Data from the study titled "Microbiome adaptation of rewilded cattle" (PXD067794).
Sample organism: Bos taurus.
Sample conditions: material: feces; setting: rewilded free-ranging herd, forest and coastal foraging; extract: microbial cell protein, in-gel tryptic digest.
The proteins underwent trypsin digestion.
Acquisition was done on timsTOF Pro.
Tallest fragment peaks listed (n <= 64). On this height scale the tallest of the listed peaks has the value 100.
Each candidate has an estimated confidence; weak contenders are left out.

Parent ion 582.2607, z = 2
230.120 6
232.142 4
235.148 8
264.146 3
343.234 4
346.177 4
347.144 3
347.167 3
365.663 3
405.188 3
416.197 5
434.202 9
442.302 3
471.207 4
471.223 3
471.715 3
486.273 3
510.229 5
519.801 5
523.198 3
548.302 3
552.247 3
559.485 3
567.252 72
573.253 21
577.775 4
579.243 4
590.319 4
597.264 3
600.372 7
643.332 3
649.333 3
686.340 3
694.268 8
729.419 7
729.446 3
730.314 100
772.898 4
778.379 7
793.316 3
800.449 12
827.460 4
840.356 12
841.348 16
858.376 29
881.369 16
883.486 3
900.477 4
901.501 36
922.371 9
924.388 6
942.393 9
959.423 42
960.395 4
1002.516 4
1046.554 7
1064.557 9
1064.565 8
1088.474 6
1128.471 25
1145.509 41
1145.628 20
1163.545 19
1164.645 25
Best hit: GFTQYGYDGR
Chance of being right: 99%
PTMs: none
Formula: C52H70N14O17
Precursor mass error: +2.2 ppm
Explained intensity: 48%
Cleavages seen: 7 of 9
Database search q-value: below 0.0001
Precursor neutral mass: 1162.507 Da
Fragment matches:
232.142 y2
347.167 y3
365.663 y6^2+
416.197 b4-H2O
434.202 b4
471.207 y8-H2O^2+
510.229 y4
567.252 y5
573.253 parent-H2O^2+
597.264 b5
730.314 y6
840.356 y7-H2O
841.348 y7-NH3
858.376 y7
942.393 y8-NH3
959.423 y8
1088.474 y9-H2O